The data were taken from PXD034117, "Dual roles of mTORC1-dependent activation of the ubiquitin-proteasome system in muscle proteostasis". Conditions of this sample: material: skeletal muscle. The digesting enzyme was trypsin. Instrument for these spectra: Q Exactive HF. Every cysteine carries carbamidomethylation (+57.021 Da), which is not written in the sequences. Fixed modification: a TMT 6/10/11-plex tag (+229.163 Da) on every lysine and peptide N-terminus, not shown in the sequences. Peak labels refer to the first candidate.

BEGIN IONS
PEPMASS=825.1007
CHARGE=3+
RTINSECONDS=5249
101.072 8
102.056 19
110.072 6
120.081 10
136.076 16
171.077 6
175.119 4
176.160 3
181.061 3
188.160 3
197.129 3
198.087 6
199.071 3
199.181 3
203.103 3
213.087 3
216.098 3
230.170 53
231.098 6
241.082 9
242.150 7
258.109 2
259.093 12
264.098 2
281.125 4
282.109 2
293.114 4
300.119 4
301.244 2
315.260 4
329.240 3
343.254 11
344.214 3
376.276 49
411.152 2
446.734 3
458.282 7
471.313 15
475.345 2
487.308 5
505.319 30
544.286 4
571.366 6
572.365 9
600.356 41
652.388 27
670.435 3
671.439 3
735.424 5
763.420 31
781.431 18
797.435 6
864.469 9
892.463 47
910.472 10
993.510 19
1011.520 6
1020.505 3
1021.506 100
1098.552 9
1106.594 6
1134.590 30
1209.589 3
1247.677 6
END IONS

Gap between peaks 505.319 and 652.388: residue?
The spacing comes out at 147.069. That corresponds to phenylalanine (F), residue mass 147.068.

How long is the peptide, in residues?
A total of 16 residues.

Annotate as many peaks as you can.
376.276: y1
505.319: y2
652.388: y3
781.431: y4
910.472: y5
1011.520: y6
1098.552: y7
343.254: b1
471.313: b2
600.356: b3
763.420: b4
892.463: b5
1021.506: b6
1134.590: b7
1247.677: b8
487.308: y2-H2O
446.734: y5-H2O++
993.510: y6-H2O
1209.589: y8-NH3
315.260: a1
572.365: a3
735.424: a4
864.469: a5
1106.594: a7
198.087: int(QS-H2O)
203.103: int(TE-CO)
213.087: int(TE-H2O)
216.098: int(QS)
231.098: int(TE)
241.082: int(EE-H2O)
242.150: int(IQ)
258.109: int(QE)
259.093: int(EE)
293.114: int(EY)
101.072: immonium Q
102.056: immonium E
120.081: immonium F
136.076: immonium Y
230.170: tag ion

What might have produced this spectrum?
LQEYEEIIQSTEEFEK
Confidence: near certain, 99%

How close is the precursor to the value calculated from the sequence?
Taking 825.0965 as the calculated m/z, the error equals +5.1 ppm.

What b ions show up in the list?
b1, b2, b3, b4, b5, b6, b7 and b8.

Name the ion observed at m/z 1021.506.
Assignment for m/z 1021.506: b6, i.e. the first 6 residues (LQEYEE), charge 1+.